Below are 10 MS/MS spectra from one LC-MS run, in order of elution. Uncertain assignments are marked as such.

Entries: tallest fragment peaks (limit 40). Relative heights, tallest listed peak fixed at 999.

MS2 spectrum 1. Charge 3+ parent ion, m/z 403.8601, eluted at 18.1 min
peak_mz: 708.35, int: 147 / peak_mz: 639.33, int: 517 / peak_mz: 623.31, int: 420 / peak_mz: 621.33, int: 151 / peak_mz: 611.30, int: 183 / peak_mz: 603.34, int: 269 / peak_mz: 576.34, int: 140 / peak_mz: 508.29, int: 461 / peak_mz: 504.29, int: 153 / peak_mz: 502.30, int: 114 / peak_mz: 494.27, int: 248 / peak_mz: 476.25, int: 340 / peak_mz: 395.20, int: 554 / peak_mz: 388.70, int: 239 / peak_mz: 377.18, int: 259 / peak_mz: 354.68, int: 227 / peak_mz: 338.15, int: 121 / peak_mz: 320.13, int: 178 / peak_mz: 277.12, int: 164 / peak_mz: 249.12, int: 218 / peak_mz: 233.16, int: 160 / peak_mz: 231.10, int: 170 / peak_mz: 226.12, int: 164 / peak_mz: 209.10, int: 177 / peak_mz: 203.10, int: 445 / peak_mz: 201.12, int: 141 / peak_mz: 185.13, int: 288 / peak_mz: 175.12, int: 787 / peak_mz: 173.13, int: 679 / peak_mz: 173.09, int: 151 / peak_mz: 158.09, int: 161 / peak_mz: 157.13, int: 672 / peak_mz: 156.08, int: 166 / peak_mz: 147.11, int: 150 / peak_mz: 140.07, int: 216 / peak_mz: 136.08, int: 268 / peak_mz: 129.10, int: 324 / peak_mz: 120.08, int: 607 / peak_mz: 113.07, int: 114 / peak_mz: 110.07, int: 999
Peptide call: TEEAHMLGYR isolated at M+3 [high]
Mods: none
Fragment ions: imm H (110.07) | imm Y (136.08) | y1-NH3+ (158.09) | y1+ (175.12) | a2+ (203.10) | b2+ (231.10) | int EAH-H2O (320.13) | int EAH (338.15) | y6++ (388.70) | y3+ (395.20) | y4+ (508.29) | y5+ (639.33)

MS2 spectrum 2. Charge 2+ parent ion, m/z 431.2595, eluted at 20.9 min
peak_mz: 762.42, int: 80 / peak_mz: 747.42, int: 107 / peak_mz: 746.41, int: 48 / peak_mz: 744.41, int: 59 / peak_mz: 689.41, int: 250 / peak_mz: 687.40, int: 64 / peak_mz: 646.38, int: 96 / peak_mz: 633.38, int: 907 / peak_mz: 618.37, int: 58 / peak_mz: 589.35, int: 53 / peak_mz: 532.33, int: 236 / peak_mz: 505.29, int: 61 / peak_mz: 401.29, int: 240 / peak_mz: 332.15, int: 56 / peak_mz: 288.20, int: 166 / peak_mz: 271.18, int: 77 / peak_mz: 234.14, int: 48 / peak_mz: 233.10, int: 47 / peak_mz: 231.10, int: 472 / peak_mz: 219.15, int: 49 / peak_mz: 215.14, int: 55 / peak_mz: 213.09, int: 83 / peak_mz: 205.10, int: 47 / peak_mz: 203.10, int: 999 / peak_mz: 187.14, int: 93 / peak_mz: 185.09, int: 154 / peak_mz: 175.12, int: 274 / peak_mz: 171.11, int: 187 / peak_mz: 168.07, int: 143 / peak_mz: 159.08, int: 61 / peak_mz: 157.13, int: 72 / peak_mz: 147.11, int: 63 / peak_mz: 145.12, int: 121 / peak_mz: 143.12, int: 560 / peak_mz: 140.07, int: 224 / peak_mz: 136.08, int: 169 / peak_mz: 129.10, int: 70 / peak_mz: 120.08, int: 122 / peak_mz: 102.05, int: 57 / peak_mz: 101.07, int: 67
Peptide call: LTGELLSK isolated at M+1 [medium]
Fragment ions: imm E (102.05) | y1-H2O+ (129.10) | y1+ (147.11) | a2+ (187.14) | b2+ (215.14) | y2+ (234.14) | y5+ (589.35) | y6+ (646.38) | y7+ (747.42)

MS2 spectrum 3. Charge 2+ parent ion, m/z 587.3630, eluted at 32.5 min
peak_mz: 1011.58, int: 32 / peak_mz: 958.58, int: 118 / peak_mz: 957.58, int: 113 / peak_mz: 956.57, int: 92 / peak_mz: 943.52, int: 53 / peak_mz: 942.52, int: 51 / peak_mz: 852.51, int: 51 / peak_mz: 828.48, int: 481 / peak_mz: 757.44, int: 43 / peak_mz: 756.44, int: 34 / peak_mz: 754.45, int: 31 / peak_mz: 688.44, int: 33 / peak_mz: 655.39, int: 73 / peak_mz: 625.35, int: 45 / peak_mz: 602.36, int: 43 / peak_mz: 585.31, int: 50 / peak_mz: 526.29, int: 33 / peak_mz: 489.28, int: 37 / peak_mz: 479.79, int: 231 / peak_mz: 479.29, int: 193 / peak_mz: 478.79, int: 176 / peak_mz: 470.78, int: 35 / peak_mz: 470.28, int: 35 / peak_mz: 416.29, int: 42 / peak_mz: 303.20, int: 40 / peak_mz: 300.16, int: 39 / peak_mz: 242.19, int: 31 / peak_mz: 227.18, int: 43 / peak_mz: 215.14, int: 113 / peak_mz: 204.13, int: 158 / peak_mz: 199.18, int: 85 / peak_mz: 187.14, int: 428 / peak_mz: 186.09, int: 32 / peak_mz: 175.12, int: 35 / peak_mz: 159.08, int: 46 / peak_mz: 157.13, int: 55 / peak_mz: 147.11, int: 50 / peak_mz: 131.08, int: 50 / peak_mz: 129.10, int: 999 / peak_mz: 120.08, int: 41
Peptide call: TLKPSLDLVGK isolated at M+3 [high]
Mods: none
Fragment ions: y1-H2O+ (129.10) | y1+ (147.11) | a2+ (187.14) | y2+ (204.13) | b2+ (215.14) | y3+ (303.20) | y4+ (416.29) | y9-NH3++ (470.28) | y9-NH3++ isotope (470.78) | y9++ (478.79) | y9++ isotope (479.29) | y9++ 2nd isotope (479.79) | int PSLDL (526.29) | int PSLDLV (625.35) | y8+ (828.48) | y9+ (956.57) | y9+ isotope (957.58) | y9+ 2nd isotope (958.58)

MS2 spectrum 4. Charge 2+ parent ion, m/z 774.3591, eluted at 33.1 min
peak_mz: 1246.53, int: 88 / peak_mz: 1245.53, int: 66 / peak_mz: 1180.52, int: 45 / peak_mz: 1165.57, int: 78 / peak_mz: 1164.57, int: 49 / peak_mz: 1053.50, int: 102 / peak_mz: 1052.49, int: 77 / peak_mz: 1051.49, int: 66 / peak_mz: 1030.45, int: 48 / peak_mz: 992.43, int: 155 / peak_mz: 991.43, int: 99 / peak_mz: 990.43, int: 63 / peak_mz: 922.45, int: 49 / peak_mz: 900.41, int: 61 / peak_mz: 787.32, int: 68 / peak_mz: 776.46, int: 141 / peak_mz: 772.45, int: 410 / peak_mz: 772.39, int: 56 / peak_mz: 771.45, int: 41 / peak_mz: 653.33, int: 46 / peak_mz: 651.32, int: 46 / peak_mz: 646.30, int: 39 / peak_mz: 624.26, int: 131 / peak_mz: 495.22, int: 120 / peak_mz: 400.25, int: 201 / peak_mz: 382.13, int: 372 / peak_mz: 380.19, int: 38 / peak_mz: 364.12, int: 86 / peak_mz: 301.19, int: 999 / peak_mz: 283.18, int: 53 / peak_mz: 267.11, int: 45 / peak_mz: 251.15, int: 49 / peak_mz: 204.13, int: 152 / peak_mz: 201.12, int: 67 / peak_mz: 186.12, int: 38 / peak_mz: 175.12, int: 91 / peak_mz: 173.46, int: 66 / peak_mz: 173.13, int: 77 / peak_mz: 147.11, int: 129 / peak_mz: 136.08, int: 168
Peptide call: DEHLEYLETDPGK isolated at M+2 [high]
Mods: none
Fragment ions: imm Y (136.08) | y1+ (147.11) | y2-H2O+ (186.12) | y2+ (204.13) | int HL (251.15) | int EH (267.11) | y3-H2O+ (283.18) | y3+ (301.19) | b3-H2O+ (364.12) | int EHL (380.19) | b3+ (382.13) | b4+ (495.22) | b5+ (624.26) | y6+ (646.30) | y11++ (651.32) | b6+ (787.32) | b7+ (900.41) | y8+ (922.45) | y9+ (1051.49) | y9+ isotope (1052.49) | y9+ 2nd isotope (1053.50) | y10+ (1164.57) | y10+ isotope (1165.57) | b10+ (1245.53) | b10+ isotope (1246.53)

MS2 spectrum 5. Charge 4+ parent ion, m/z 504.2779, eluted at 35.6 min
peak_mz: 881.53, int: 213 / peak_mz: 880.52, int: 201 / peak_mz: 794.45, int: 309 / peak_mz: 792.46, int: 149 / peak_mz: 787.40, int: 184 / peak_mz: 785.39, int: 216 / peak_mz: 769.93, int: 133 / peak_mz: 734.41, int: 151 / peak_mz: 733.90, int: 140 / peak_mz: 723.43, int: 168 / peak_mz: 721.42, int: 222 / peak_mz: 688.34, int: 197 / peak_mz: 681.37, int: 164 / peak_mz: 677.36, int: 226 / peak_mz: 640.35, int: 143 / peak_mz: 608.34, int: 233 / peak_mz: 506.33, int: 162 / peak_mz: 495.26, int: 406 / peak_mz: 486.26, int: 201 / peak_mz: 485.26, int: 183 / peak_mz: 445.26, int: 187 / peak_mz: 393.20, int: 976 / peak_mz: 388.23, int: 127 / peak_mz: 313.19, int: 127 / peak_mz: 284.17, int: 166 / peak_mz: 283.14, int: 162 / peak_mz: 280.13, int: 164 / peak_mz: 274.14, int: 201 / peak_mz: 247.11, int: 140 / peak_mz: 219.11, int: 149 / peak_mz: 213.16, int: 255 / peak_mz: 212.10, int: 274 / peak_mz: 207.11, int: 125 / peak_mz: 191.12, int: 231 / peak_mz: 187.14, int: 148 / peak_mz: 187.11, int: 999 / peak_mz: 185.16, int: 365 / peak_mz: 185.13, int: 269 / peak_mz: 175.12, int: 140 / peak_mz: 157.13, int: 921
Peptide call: AIQYAIDNDKPSVTIVHK isolated at M+2 [low]
Fragment ions: a2+ (157.13) | b2+ (185.13) | y2+ (284.17) | b3+ (313.19) | y8+ (880.52) | y8+ isotope (881.53)

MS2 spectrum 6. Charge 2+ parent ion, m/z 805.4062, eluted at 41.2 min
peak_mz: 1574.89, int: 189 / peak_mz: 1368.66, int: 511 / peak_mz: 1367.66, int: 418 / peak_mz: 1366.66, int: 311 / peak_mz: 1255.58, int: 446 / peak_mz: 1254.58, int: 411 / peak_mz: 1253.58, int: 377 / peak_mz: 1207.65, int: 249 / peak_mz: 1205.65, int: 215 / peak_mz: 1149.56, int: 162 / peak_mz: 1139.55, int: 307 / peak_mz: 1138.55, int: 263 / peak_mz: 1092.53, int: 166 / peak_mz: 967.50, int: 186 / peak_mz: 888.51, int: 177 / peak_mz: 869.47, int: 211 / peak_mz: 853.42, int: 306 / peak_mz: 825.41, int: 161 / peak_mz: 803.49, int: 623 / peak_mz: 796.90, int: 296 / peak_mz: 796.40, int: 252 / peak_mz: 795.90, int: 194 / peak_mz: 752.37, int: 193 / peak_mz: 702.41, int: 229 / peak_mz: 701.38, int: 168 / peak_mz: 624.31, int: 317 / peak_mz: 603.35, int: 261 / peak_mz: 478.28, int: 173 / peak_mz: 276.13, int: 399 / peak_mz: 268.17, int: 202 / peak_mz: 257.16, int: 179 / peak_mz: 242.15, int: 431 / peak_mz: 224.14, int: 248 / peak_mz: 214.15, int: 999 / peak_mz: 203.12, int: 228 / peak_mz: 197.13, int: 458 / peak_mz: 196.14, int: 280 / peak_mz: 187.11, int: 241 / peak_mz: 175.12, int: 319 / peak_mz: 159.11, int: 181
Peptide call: FQIEHQIESAYSR isolated at M+2 [very low]
Fragment ions: y1+ (175.12) | b2+ (276.13) | y7+ (825.41)

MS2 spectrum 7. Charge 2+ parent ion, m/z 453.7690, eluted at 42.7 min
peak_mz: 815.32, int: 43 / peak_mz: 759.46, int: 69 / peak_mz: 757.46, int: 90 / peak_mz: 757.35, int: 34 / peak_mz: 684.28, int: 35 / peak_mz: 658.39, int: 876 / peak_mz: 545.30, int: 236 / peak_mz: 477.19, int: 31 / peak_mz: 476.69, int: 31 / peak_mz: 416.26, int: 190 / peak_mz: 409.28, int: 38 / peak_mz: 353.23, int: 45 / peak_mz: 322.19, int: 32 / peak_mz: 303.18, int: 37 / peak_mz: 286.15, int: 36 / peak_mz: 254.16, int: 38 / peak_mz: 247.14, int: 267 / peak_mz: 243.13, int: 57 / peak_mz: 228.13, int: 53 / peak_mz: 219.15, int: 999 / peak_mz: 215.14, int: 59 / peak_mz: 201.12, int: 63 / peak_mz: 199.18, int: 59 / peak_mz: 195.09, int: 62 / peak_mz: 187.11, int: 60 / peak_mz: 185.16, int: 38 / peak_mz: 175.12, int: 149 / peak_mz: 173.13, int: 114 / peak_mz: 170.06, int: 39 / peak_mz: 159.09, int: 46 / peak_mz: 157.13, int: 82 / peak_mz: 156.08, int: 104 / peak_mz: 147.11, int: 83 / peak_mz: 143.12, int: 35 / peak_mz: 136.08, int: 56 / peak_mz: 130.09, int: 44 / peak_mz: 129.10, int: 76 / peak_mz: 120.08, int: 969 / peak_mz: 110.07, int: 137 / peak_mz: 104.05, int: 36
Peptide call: FVLELQR isolated at M+2 [high]
Mods: none
Fragment ions: imm F (120.08) | y1+ (175.12) | int LE-CO (215.14) | a2+ (219.15) | int LE (243.13) | b2+ (247.14) | y2-NH3+ (286.15) | y2+ (303.18) | y3+ (416.26) | y4+ (545.30) | y5+ (658.39) | y6+ (757.46)

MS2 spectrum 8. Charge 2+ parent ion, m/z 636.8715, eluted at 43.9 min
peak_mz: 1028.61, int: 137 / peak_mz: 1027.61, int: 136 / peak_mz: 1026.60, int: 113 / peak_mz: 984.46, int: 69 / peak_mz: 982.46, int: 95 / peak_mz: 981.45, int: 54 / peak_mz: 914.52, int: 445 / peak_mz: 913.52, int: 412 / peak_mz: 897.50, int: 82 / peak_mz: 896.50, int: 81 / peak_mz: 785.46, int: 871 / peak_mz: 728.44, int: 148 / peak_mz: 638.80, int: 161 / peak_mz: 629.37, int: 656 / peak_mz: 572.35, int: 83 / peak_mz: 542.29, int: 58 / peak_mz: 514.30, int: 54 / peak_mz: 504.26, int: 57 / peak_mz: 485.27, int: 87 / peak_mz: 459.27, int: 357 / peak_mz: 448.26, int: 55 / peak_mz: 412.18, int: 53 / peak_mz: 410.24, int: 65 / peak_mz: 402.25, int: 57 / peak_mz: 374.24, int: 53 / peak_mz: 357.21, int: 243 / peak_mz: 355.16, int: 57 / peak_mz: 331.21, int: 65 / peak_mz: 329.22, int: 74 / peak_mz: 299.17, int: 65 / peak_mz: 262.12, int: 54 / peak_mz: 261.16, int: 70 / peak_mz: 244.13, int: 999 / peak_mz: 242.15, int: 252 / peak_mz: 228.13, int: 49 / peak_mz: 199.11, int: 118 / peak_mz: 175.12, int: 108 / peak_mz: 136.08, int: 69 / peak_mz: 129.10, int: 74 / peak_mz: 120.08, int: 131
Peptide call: SGVLQGVGIGAGVR isolated at M+3 [high]
Mods: none
Fragment ions: y1+ (175.12) | int GIG (228.13) | int LQ (242.15) | b3+ (244.13) | int LQG (299.17) | a4+ (329.22) | y3+ (331.21) | b4+ (357.21) | y4+ (402.25) | y5+ (459.27) | b5+ (485.27) | b6+ (542.29) | y6+ (572.35) | y7+ (629.37) | y8+ (728.44) | y9+ (785.46) | y10-NH3+ (896.50) | y10-NH3+ isotope (897.50) | y10+ (913.52) | y10+ isotope (914.52) | y11+ (1026.60) | y11+ isotope (1027.61) | y11+ 2nd isotope (1028.61)

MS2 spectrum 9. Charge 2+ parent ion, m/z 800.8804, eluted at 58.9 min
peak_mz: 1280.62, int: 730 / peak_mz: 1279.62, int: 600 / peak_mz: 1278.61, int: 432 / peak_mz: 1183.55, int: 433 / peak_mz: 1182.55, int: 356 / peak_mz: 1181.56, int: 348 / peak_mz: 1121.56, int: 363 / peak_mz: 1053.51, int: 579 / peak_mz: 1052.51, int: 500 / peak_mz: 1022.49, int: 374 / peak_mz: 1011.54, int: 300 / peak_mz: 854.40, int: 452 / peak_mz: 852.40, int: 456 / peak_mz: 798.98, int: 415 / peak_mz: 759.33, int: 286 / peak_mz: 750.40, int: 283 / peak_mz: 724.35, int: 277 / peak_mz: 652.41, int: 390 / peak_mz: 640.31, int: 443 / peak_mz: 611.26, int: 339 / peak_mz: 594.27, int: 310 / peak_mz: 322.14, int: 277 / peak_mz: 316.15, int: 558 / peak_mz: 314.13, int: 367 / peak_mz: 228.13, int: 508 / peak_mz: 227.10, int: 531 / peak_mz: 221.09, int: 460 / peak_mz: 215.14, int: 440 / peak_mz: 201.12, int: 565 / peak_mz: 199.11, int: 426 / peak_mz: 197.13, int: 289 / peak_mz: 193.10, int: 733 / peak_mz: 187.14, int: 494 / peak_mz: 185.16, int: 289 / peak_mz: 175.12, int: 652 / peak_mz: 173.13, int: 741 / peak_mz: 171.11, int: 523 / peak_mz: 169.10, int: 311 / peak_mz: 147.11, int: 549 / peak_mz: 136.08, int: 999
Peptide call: GYTPESIQLFC[+57.0215]ER isolated at M+1 [high]
Mods: carbamidomethylation on C11
Fragment ions: imm Y (136.08) | y1+ (175.12) | a2+ (193.10) | b2+ (221.09) | int PES (314.13) | b3+ (322.14) | y4+ (611.26) | y5+ (724.35) | y6+ (852.40) | y8+ (1052.51) | y8+ isotope (1053.51) | y9+ (1181.56) | y9+ isotope (1182.55) | y9+ 2nd isotope (1183.55) | y10+ (1278.61) | y10+ isotope (1279.62) | y10+ 2nd isotope (1280.62)

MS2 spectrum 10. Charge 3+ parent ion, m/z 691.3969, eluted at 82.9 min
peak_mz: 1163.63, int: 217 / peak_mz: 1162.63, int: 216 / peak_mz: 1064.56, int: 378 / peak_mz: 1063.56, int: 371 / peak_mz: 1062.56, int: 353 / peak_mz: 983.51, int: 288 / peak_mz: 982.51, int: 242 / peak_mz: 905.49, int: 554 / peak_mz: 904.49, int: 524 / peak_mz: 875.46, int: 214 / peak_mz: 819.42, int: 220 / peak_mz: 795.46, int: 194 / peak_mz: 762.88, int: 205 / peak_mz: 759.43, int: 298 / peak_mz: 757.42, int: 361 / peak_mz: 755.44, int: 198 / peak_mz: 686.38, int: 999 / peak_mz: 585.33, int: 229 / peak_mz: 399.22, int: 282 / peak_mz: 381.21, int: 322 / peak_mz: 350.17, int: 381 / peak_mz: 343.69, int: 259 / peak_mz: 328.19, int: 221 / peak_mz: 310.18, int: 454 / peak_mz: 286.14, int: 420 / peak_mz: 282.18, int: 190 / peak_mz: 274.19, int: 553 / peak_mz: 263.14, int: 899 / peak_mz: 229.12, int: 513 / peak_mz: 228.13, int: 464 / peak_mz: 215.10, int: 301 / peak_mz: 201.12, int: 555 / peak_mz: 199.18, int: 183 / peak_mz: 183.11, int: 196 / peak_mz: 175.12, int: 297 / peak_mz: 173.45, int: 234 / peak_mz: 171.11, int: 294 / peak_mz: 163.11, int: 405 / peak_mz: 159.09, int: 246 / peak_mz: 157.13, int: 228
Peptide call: EVVAPVSLIVSAFAPVTDVR isolated at M+3 [high]
Mods: none
Fragment ions: int VA (171.11) | y1+ (175.12) | a2+ (201.12) | int DV (215.10) | b2+ (229.12) | y2+ (274.19) | b3-H2O+ (310.18) | b3+ (328.19) | y6++ (343.69) | b4-H2O+ (381.21) | b4+ (399.22) | y6+ (686.38) | y7+ (757.42) | b8+ (795.46) | y8+ (904.49) | y8+ isotope (905.49) | y10+ (1062.56) | y10+ isotope (1063.56) | y10+ 2nd isotope (1064.56)

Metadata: The enzyme used for digestion was trypsin. MS instrument: Orbitrap Fusion | fragmentation: HCD.